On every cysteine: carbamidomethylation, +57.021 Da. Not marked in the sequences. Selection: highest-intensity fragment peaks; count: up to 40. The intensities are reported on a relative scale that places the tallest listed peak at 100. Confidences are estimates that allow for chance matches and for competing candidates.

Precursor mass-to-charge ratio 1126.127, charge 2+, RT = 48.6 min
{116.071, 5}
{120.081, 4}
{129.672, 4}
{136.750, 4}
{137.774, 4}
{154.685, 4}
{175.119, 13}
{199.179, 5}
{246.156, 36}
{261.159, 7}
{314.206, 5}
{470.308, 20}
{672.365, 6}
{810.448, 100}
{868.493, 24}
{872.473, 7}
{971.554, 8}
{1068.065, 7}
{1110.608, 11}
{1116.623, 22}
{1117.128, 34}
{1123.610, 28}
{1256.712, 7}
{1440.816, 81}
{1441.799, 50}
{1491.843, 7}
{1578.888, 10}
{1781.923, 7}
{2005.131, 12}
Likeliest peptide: LLSRPQDALEGVVLSPSLEAR picked at isotope +1 - fairly high
Molecular formula: C98H168N28O32 | Theoretical neutral mass: 2249.2379 Da | Matched intensity: 74% | Backbone bonds with an ion: 10 of 20 | Source protein: ATPase family AAA domain-containing protein 3A (ATAD3A, Q9NVI7) | Residues: 307-327 | Organism: Homo sapiens | Order taken from the database: L1-S3, P5-D7, A8-E10, G11-V12, P16-E19
Assignments:
| m/z | ion |
|---|---|
| 175.119 | y(1) |
| 246.156 | y(2) |
| 672.365 | y(6) |
| 872.473 | y(8) |
| 971.554 | y(9) |
| 1440.816 | y(14) |
| 314.206 | b(3) |
| 470.308 | b(4) |
| 810.448 | b(7) |
| 1123.610 | b(10) |
| 1491.843 | b(14) |
| 1578.888 | b(15) |
| 1110.608 | y(11)-NH3 |
| 199.179 | a(2) |
| 1116.623 | precursor-H2O^2+ |
| 1117.128 | precursor-NH3^2+ |

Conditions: Biological source: Homo sapiens. Digestion was done with trypsin. Ions fragmented via HCD.